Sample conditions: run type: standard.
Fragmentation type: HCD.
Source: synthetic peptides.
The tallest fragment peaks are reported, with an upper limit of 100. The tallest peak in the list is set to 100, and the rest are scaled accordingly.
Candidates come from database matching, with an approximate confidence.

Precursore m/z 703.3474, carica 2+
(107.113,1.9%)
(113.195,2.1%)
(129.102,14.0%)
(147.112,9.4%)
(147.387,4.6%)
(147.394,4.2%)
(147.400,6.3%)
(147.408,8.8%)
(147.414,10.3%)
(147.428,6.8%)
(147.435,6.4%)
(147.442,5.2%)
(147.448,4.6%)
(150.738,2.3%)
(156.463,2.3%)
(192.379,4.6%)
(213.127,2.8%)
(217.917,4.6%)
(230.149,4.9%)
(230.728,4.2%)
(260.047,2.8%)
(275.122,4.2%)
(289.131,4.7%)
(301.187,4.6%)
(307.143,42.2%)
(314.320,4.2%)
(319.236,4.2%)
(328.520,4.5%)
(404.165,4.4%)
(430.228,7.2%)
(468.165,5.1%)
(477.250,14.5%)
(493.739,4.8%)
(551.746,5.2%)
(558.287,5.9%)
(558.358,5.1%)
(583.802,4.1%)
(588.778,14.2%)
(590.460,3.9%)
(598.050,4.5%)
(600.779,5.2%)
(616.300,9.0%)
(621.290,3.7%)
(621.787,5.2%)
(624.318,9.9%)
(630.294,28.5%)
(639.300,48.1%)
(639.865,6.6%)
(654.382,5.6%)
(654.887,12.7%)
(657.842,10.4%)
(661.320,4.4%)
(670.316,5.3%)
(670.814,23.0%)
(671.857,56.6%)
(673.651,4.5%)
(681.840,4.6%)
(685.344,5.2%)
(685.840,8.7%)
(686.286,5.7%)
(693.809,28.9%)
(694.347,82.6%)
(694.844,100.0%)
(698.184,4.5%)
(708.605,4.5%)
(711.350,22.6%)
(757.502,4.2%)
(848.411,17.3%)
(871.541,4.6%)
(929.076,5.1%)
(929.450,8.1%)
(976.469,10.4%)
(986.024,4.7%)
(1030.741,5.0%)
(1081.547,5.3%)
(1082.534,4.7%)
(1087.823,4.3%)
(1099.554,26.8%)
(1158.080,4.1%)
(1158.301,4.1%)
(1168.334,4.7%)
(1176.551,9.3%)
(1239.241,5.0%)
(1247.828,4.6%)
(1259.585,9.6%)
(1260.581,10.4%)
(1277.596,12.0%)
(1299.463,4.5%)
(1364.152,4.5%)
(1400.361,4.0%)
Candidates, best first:
1) KTAEQHSFGIC[Carbamidomethyl]K | firm
PTMs: carbamidomethylation on C11
Mass error: -1.2 ppm
Share of listed intensity explained: 57%
Backbone bonds with an ion: 11 of 11
Measured neutral mass: 1404.680 Da
Residues the ladder does not order: none
Assigned peaks: 129.102 y1-H2O, 147.112 y1, 230.149 b2, 289.131 y2-H2O, 301.187 b3, 307.143 y2, 430.228 b4, 477.250 y4, 493.739 b9²⁺, 558.287 b5, 588.778 y10²⁺, 621.290 b11-H2O²⁺, 621.787 b11-NH3²⁺, 624.318 y5, 630.294 b11²⁺, 639.300 y11²⁺, 694.347 precursor-H2O²⁺, 694.844 precursor-H2O²⁺ iso1, 711.350 y6, 848.411 y7, 929.450 b8, 976.469 y8, 1081.547 b10-H2O, 1082.534 b10-NH3, 1099.554 b10, 1176.551 y10, 1259.585 b11, 1260.581 b11 iso1, 1277.596 y11